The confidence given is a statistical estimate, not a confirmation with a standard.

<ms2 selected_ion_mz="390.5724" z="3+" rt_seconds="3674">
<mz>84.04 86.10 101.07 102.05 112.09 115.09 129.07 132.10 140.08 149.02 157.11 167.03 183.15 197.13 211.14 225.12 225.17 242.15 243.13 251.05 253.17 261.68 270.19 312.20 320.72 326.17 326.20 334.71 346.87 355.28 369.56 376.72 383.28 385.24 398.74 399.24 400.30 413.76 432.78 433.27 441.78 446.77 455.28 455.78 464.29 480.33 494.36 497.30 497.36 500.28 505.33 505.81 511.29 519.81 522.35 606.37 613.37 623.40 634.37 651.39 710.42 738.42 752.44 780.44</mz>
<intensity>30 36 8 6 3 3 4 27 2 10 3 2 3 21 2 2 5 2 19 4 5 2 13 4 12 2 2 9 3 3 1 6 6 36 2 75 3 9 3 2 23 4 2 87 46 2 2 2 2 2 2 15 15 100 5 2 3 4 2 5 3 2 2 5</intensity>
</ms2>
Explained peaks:
mz,ion
84.04,E-H2O immonium
86.10,L/I immonium
101.07,Q immonium
102.05,E immonium
112.09,R-NH3 immonium
132.10,y1
242.15,y2-H2O
243.13,y2-NH3
253.17,b2-NH3
261.68,b4-NH3²⁺
270.19,b2
326.20,b5-NH3²⁺
334.71,b5²⁺
355.28,a3
383.28,b3
399.24,b6²⁺
446.77,b7-H2O²⁺
455.78,b7²⁺
511.29,b8-NH3²⁺
519.81,b8²⁺
522.35,b4-NH3
651.39,b5-NH3
780.44,b6-NH3
Candidates, best first:
#1 RLLREELQL 0.99
Elemental formula: C51H92N16O15; Calculated mass: 1168.6928 Da; Precursor error: +2.2 ppm; Intensity explained: 65%; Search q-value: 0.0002; Protein: 26S proteasome regulatory subunit 8 (PSMC5, P62195); Position in protein: 57-65; Stretches of unproven order: R1-L2, R4-E5

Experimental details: This one is from Homo sapiens. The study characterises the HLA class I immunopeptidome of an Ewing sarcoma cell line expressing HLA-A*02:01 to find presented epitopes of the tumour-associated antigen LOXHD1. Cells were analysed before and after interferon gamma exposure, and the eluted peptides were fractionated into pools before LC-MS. Experimental condition: run type: fraction series; strain: SK-N-MC expressing HLA-A*02:01; material: cells; health: Ewing sarcoma; treatment: interferon gamma; dose: 100 IU/mL; time: 24 h; extract: HLA class I peptides (bb7.2 immunoprecipitation); fraction: 3. These peptides were analyzed without prior protease digestion. Spectra from Orbitrap Fusion, fragmentation method HCD.